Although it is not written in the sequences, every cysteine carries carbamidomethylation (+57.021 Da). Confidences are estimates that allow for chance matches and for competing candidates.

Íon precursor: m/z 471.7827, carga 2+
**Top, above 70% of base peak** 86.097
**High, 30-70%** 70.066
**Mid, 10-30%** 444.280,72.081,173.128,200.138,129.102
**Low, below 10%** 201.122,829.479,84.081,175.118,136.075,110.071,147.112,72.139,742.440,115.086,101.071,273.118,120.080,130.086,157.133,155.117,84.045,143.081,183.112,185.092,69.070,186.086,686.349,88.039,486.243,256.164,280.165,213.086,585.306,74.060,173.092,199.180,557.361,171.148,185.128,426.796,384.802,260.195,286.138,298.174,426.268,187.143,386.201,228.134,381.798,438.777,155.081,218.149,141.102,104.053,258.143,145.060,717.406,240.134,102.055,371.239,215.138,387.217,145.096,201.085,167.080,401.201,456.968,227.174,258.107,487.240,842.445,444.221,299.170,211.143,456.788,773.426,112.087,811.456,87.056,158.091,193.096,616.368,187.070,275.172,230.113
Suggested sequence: ISGQLPSLK
Match probability: 99%
PTMs: none
Calculated monoisotopic mass: 941.5546 Da
Error: -4.0 ppm
Cleavages seen: 7 of 8
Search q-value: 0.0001
Protein: Proteasome subunit alpha (prcA, A0A0K2GH61)
Species: Nitrospira moscoviensis
Ions assigned:
  147.112 y1+
  260.195 y2+
  444.280 y4+
  557.361 y5+
  742.440 y7+
  829.479 y8+
  201.122 b2+
  258.143 b3+
  386.201 b4+
  129.102 y1-H2O+
  130.086 y1-NH3+
  426.268 y4-H2O+
  811.456 y8-H2O+
  183.112 b2-H2O+
  240.134 b3-H2O+
  173.128 a2+
  145.060 internal SG
  158.091 internal GQ-CO
  167.080 internal PS-H2O
  185.092 internal PS
  186.086 internal GQ
  211.143 internal LP
  273.118 internal SGQ
  280.165 internal LPS-H2O
  298.174 internal LPS
  299.170 internal GQL
  70.066 Imm-P
  84.045 Imm-Q-NH3
  84.081 Imm-K-NH3
  86.097 Imm-L/I
  101.071 Imm-Q
Likely co-fragmented peptide: AALLAEGVTVSSHR, 3+, precursor 470.93. Ions: b2+ 143.081, y1+ 175.118, b3+ 256.164, y5+ 585.306, y6+ 686.349, y8+ 842.445

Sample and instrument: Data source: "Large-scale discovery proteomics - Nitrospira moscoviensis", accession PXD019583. This one is from Nitrospira moscoviensis. Cleavage enzyme: trypsin. Instrument of acquisition: Q Exactive.